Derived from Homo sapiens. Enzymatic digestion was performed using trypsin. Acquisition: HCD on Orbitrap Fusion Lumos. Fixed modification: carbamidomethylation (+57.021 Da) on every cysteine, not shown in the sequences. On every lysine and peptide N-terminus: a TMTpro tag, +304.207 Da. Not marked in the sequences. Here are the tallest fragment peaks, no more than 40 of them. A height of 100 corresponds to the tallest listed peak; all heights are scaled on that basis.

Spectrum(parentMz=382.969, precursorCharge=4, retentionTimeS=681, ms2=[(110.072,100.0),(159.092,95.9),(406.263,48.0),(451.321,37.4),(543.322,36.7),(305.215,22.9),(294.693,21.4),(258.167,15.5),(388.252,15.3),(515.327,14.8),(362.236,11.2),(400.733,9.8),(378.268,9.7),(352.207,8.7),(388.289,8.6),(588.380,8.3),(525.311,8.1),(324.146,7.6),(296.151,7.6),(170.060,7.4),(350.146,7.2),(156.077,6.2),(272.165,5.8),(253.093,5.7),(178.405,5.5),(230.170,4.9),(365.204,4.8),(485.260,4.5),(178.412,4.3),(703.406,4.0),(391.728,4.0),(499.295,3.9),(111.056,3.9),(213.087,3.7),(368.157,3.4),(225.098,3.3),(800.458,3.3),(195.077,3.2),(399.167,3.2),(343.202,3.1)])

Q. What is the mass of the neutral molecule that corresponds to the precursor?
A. The neutral mass is 1527.847 Da, from (m/z − 1.00728) × 4.

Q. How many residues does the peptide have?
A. Number of residues: 7.

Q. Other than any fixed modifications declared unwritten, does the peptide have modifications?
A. No modification to report.

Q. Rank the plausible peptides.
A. THWPDHK (prob. 99%)

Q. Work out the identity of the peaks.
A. 451.321 = y1; 588.380 = y2; 294.693 = y2²⁺; 703.406 = y3; 352.207 = y3²⁺; 800.458 = y4; 400.733 = y4²⁺; 406.263 = b1; 543.322 = b2; 272.165 = b2²⁺; 365.204 = b3²⁺; 343.202 = y3-H2O²⁺; 391.728 = y4-H2O²⁺; 485.260 = y5-NH3²⁺; 525.311 = b2-H2O; 378.268 = a1; 515.327 = a2; 213.087 = int(PD); 225.098 = int(DH-CO); 253.093 = int(DH); 296.151 = int(HW-CO); 324.146 = int(HW); 350.146 = int(PDH); 399.167 = int(WPD); 110.072 = imm. H; 159.092 = imm. W; 305.215 = cleaved tag

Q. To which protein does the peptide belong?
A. Ubiquitin carboxyl-terminal hydrolase 19 (USP19, O94966), residues 824 to 830.

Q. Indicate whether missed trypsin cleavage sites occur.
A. Zero missed sites.

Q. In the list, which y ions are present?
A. y1, y2, y3 and y4.